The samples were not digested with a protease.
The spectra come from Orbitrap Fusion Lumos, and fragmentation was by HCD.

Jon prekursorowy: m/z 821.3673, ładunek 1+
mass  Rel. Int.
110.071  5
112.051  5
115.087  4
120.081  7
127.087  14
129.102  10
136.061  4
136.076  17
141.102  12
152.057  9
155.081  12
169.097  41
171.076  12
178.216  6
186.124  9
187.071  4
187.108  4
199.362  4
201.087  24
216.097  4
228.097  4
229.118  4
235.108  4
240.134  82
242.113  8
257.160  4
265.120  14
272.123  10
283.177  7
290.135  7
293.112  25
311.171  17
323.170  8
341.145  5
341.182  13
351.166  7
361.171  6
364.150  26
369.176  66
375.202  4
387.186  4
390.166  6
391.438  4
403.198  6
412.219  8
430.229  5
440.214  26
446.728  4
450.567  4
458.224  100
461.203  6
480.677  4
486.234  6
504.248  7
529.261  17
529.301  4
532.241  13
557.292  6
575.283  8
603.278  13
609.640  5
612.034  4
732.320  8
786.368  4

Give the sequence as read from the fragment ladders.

Taking the precursor at m/z 821.3673 with its charge of 1+, we get a neutral mass of 820.360 Da.

Start at 19.018 (water plus a proton) and follow the y series from the C-terminus:
y(n) 290.135: +271.117 = a gap consistent with D + R
y(n) 361.171: +71.036 = A
y(n) 458.224: +97.053 = P
y(n) 529.261: +71.037 = A
Last y ion to whole peptide (MH+): 292.11 = a gap consistent with E + Y

b series | from N-terminus | start H+ (1.007):
b2 293.112: +292.105 = a gap consistent with E + Y
b3 364.150: +71.038 = A
b4 461.203: +97.053 = P
b5 532.241: +71.038 = A
b6 603.278: +71.037 = A
b7 732.320: +129.042 = E
The last b ion falls 71.04 short of MH+ minus water, which corresponds to A

Sequence with mass gaps: <gap 292.105>APAAEA.

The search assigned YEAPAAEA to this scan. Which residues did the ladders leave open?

292.105 Da is YE, whose residues add up to 292.106.
Total: 820.360 Da calculated, 820.360 Da from the precursor.

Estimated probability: 99%
Fragment matches: 136.076 -> Y immonium, 201.087 -> y2-H2O+, 240.134 -> int. APA, 265.120 -> a2+, 272.123 -> y3-H2O+, 290.135 -> y3+, 293.112 -> b2+, 311.171 -> int. APAA, 361.171 -> y4+, 364.150 -> b3+, 369.176 -> int. EAPA, 440.214 -> y5-H2O+, 458.224 -> y5+, 461.203 -> b4+, 504.248 -> a5+, 529.261 -> y6+, 532.241 -> b5+, 575.283 -> a6+, 603.278 -> b6+, 732.320 -> b7+